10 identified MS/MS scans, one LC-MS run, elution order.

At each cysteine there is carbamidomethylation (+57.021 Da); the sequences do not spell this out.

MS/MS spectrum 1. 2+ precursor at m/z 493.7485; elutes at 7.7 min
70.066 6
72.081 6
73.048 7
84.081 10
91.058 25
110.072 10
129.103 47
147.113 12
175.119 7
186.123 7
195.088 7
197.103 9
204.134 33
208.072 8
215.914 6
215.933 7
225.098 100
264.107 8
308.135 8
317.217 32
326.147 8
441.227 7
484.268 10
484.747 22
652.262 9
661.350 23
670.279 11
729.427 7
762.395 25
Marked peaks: 84.081 immonium K-17, 110.072 immonium H, 129.103 y1-18, 147.113 y1, 186.123 y2-18, 197.103 a2, 204.134 y2, 225.098 b2, 308.135 b3-18, 317.217 y3, 326.147 b3, 441.227 y9-18^2+, 484.747 p-18^2+, 652.262 b7-18, 661.350 y7, 670.279 b7, 762.395 y8
Match: SHTGATDIGK
Probability correct: 99%
Next best: none
Monoisotopic mass: 985.4829 Da; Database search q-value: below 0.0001; Species: Frankia alni; Order taken from the database: S1-H2, G4-D7

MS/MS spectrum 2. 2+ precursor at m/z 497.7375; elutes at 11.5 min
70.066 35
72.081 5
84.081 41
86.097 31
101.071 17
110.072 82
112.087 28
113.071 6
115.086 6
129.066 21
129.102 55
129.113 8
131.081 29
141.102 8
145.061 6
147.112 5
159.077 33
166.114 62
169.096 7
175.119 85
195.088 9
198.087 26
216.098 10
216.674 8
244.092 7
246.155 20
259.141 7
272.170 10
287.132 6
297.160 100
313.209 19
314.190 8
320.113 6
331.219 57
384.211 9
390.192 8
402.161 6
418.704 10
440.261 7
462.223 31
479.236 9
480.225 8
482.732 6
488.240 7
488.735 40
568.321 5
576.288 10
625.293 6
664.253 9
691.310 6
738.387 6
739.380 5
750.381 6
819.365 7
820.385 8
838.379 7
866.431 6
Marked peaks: 101.071 int(GA-28), 112.087 immonium R-17, 129.066 int(GA), 129.113 immonium R, 131.081 a2, 145.061 int(SG), 159.077 b2, 175.119 y1, 198.087 b3-18, 216.098 b3, 244.092 int(GAD), 259.141 a4, 287.132 b4, 297.160 y4^2+, 313.209 y2-18, 314.190 y2-17, 331.219 y2, 390.192 y6^2+, 402.161 b5, 418.704 y7^2+, 462.223 y8^2+, 488.735 p-18^2+, 576.288 y4-17, 664.253 b7, 691.310 y5-17, 819.365 y7-17
Match: ASGADFDRR
Probability correct: 99%
Next best: none
Monoisotopic mass: 993.4628 Da; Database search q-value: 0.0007; Species: Frankia alni; Order taken from the database: F6-D7

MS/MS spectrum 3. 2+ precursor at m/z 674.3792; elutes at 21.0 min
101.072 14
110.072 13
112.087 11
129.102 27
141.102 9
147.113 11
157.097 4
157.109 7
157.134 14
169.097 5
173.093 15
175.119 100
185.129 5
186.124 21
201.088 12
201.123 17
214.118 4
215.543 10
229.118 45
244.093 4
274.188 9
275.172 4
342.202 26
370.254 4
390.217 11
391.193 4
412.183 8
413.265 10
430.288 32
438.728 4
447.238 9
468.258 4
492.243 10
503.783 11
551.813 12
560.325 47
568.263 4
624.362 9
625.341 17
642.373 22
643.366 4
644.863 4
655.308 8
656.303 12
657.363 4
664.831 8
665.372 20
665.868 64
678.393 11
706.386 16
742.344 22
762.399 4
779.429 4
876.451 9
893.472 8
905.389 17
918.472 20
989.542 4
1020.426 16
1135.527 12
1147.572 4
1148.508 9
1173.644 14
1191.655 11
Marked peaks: 110.072 immonium H, 112.087 immonium R-17, 157.109 y1-18, 175.119 y1, 201.123 a2, 229.118 b2, 342.202 b3, 390.217 y6^2+, 413.265 y3-17, 430.288 y3, 438.728 y7-17^2+, 447.238 y7^2+, 468.258 int(PDVR), 503.783 y8^2+, 551.813 y9-17^2+, 560.325 y9^2+, 624.362 y5-18, 625.341 y5-17, 642.373 y5, 665.372 p-18^2+, 665.868 p-17^2+, 678.393 a6, 706.386 b6, 762.399 y6-17, 779.429 y6, 876.451 y7-17, 893.472 y7, 918.472 b8, 989.542 y8-17, 1173.644 b10
Match: VEIINHPDVRR
Probability correct: 99%
Next best: none
Monoisotopic mass: 1346.7419 Da; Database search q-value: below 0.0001; Species: Frankia alni; Order taken from the database: V1-E2, P7-D8, V9-R10
Apparently also in the isolation window: AEQDYSYTSER [z=2] - 201.088 b2, 391.193 y3, 492.243 y4, 655.308 y5, 742.344 y6, 1020.426 y8

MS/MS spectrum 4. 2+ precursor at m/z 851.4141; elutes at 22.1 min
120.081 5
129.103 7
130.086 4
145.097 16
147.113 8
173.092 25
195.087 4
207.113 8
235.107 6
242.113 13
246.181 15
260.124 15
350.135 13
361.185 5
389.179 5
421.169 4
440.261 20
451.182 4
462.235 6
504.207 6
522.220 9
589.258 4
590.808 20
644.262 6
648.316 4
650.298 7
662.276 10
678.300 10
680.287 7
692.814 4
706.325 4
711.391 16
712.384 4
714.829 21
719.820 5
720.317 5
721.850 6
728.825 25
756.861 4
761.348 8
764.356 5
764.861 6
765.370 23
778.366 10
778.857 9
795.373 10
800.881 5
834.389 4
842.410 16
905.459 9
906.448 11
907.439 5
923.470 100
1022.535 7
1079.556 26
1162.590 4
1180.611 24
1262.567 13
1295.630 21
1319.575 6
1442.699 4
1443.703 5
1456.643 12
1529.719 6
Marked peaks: 120.081 immonium F, 129.103 y1-18, 130.086 y1-17, 145.097 a2, 147.113 y1, 173.092 b2, 195.087 int(GH), 207.113 int(SF-28), 235.107 int(SF), 242.113 b3-18, 246.181 y2, 260.124 b3, 350.135 int(SFD), 389.179 b4-18, 421.169 int(ASFD), 440.261 y4, 451.182 int(SFDT), 462.235 y8^2+, 504.207 b5-18, 522.220 b5, 590.808 y11^2+, 648.316 y12^2+, 662.276 b7-18, 680.287 b7, 711.391 y6, 719.820 b14-18^2+, 720.317 b14-17^2+, 721.850 y13^2+, 728.825 b14^2+, 756.861 y14-17^2+, 761.348 b8-18, 765.370 y14^2+, 778.366 b15^2+, 800.881 y15^2+, 842.410 p-18^2+, 905.459 y8-18, 906.448 y8-17, 923.470 y8, 1022.535 y9, 1079.556 y10, 1162.590 y11-18, 1180.611 y11, 1262.567 b12, 1295.630 y12, 1319.575 b13, 1442.699 y13, 1443.703 y13 iso1, 1456.643 b14, 1529.719 y14
Match: TASFDTGVPDRDGHVK
Probability correct: 99%
Next best: none
Monoisotopic mass: 1700.8118 Da; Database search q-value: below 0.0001; Species: Frankia alni; Order taken from the database: P9-D10, R11-D12

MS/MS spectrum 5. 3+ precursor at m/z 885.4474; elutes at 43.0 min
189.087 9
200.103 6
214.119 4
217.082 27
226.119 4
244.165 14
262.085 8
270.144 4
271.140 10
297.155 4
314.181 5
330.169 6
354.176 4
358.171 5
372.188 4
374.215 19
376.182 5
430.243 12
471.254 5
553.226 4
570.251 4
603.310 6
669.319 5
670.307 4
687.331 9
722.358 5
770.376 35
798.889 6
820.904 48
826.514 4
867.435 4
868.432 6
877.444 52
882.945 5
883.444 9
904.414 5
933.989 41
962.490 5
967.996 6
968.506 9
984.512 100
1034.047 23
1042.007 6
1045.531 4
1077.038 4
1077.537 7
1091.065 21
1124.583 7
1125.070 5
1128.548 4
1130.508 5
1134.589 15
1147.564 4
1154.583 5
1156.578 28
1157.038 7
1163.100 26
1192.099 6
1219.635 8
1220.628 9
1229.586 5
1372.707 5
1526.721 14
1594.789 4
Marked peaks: 189.087 a2, 200.103 int(QA), 214.119 int(NV), 217.082 b2, 330.169 b3, 358.171 int(GSNV), 372.188 int(LGSN), 374.215 y3, 570.251 b6-18, 669.319 b7-18, 670.307 b7-17, 687.331 b7, 770.376 y15^2+, 820.904 y16^2+, 877.444 y17^2+, 904.414 y9, 933.989 y18^2+, 984.512 y19^2+, 1034.047 y20^2+, 1091.065 y21^2+, 1130.508 y11, 1134.589 y22^2+, 1154.583 y23-17^2+, 1163.100 y23^2+, 1219.635 y24^2+
Match: SELGSNVTLITPGVRPEGSEAADQAR
Probability correct: 99%
Next best: none
Monoisotopic mass: 2653.3307 Da; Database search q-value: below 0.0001; Species: Frankia alni; Order taken from the database: S1-E2, P12-R15, P16-E17, G18-D23, Q24-R26

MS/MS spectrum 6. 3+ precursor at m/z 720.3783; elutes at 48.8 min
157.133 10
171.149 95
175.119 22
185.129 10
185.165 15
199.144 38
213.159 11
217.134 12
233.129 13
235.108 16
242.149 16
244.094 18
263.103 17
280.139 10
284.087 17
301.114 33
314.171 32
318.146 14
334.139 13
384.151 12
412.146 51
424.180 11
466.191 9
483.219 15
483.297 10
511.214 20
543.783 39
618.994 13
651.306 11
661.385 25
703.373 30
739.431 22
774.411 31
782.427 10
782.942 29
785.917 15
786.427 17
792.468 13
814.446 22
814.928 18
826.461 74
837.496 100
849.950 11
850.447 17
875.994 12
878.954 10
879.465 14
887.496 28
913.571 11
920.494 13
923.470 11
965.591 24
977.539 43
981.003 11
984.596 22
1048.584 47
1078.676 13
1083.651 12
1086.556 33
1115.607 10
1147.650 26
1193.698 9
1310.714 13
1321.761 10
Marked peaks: 171.149 a2, 199.144 b2, 314.171 b3, 318.146 int(GPY), 334.139 int(DFA), 785.917 y14^2+, 792.468 y7, 849.950 y16^2+, 850.447 y16^2+ iso1, 923.470 y17^2+, 977.539 y9, 981.003 y18^2+, 1048.584 y10, 1083.651 y11-64, 1147.650 y11, 1310.714 y12
Match: VVDFAGPYYVAGQSIM(ox)VAKK
Probability correct: 90%
Next best: none
Monoisotopic mass: 2158.1133 Da; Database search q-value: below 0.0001; Species: Frankia alni; Order taken from the database: A5-G6, P7-Y8, G12-Q13, S14-K20

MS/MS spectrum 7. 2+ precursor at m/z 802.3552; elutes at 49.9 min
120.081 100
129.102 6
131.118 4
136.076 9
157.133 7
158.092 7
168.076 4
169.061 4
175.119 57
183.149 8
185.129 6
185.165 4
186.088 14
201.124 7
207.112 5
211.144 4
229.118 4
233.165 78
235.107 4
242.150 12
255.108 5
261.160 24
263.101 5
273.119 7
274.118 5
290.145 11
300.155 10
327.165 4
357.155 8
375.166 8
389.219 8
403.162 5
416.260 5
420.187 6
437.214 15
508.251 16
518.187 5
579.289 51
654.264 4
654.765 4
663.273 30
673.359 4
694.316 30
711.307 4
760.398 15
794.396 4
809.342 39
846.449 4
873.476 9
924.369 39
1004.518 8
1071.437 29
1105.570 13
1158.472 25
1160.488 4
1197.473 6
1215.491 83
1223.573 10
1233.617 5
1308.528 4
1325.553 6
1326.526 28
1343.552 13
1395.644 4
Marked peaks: 120.081 immonium F, 158.092 y1-17, 175.119 y1, 186.088 int(QG), 207.112 int(SF-28), 233.165 a2, 235.107 int(SF), 242.150 int(LQ), 261.160 b2, 263.101 int(FD), 273.119 y2-17, 290.145 y2, 389.219 b3, 420.187 y3-17, 437.214 y3, 508.251 y4, 579.289 y5, 663.273 y12-18^2+, 694.316 y6, 809.342 y7, 924.369 y8, 1071.437 y9, 1158.472 y10, 1197.473 y11-18, 1215.491 y11, 1326.526 y12-17, 1343.552 y12
Match: FLQGSFDDDAAFDR
Probability correct: 99%
Next best: none
Monoisotopic mass: 1602.6951 Da; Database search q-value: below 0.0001; Species: Frankia alni; Order taken from the database: F1-L2

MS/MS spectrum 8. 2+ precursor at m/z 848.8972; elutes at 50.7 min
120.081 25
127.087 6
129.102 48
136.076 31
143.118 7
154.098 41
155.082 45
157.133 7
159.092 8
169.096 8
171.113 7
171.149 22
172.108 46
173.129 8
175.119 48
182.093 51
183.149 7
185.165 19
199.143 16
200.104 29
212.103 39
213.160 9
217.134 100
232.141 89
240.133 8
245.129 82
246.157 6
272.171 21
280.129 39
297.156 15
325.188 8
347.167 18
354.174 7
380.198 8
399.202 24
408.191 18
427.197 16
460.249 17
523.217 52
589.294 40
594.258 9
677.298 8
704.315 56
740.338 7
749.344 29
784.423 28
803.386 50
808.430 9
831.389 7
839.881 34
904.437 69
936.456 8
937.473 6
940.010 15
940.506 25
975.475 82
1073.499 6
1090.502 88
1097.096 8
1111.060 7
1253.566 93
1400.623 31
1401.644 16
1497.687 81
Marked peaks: 120.081 immonium F, 136.076 immonium Y, 169.096 int(AP), 172.108 a2, 175.119 y1, 182.093 b2-18, 200.104 b2, 217.134 int(PF-28), 232.141 y2, 245.129 int(PF), 280.129 b3-17, 297.156 b3, 347.167 y3, 408.191 int(PFY), 427.197 b4-17, 460.249 y4, 523.217 int(PFYD), 589.294 y5, 594.258 int(PFYDA), 704.315 y6, 740.338 y13-18^2+, 749.344 y13^2+, 803.386 y7, 839.881 p-18^2+, 904.437 y8, 975.475 y9, 1090.502 y10, 1253.566 y11, 1400.623 y12, 1497.687 y13
Match: QAPFYDATVDEIDGR
Probability correct: 99%
Next best: none
Monoisotopic mass: 1695.7740 Da; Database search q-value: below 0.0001; Species: Frankia alni; Order taken from the database: Q1-A2

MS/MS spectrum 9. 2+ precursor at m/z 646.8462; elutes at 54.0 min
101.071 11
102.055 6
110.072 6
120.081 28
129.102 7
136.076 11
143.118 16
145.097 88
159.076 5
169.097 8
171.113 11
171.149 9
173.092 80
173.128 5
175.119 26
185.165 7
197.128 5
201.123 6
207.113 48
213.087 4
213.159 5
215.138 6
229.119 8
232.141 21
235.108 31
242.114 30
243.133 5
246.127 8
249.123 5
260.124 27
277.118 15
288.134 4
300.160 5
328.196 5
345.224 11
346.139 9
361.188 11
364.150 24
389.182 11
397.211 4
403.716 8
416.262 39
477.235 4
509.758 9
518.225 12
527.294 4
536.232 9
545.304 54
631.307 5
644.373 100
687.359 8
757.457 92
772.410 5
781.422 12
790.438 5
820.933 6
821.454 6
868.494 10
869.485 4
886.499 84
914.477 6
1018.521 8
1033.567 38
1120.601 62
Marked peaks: 102.055 immonium E, 120.081 immonium F, 143.118 int(LG-28), 145.097 a2, 159.076 int(AS), 171.113 int(LG), 173.092 b2, 175.119 y1, 185.165 int(IV-28), 201.123 int(VE-28), 207.113 int(SF-28), 213.159 int(IV), 215.138 int(EI-28), 229.119 int(VE), 232.141 y2, 235.108 int(SF), 242.114 b3-18, 243.133 int(EI), 249.123 int(FE-28), 260.124 b3, 277.118 int(FE), 328.196 y3-17, 345.224 y3, 346.139 int(SFE-18), 364.150 int(SFE), 389.182 b4-18, 416.262 y4, 477.235 int(SFEI), 518.225 b5-18, 527.294 y5-18, 536.232 b5, 545.304 y5, 631.307 b6-18, 644.373 y6, 757.457 y7, 868.494 y8-18, 886.499 y8, 1033.567 y9, 1120.601 y10
Match: TASFEIVEALGR
Probability correct: 99%
Next best: none
Monoisotopic mass: 1291.6772 Da; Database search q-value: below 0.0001; Species: Frankia alni; Order taken from the database: T1-A2

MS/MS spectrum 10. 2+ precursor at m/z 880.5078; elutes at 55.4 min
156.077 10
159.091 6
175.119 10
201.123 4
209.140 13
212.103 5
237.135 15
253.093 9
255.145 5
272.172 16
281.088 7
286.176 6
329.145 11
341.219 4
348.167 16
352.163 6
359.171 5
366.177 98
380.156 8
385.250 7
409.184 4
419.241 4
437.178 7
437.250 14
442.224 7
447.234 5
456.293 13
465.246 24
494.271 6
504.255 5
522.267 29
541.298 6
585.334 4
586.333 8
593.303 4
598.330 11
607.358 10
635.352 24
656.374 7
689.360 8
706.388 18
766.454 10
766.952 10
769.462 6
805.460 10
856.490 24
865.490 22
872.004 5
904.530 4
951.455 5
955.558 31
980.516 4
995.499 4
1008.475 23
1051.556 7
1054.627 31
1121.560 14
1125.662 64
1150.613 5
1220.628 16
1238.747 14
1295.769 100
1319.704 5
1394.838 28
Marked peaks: 175.119 y1, 201.123 a2, 209.140 int(HV-28), 237.135 int(HV), 253.093 int(DH), 255.145 y2-17, 272.172 y2, 286.176 int(VVS), 341.219 int(VGIA), 348.167 b3-18, 352.163 int(DHV), 366.177 b3, 409.184 int(DHVG), 437.250 a4, 447.234 b4-18, 456.293 y4, 465.246 b4, 494.271 a5, 504.255 b5-18, 522.267 b5, 585.334 y5, 607.358 a6, 635.352 b6, 656.374 y6, 706.388 b7, 766.454 y15^2+, 766.952 y15^2+ iso1, 769.462 y7, 805.460 b8, 856.490 y8, 904.530 b9, 955.558 y9, 1054.627 y10, 1125.662 y11, 1238.747 y12, 1295.769 y13, 1394.838 y14
Match: IDHVGIAVVSLAEAIPR
Probability correct: 99%
Next best: none
Monoisotopic mass: 1758.9992 Da; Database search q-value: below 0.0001; Species: Frankia alni; Order taken from the database: I1-D2, A14-I15

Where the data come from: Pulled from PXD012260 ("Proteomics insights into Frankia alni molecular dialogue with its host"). Sample origin: Frankia alni ACN14a. Proteins briefly run into SDS-PAGE, excised as a single band, trypsin-digested; peptides analysed by nanoLC-MS/MS on a Q Exactive HF. Sample details: strain: ACN14a. Protease for the digest: trypsin.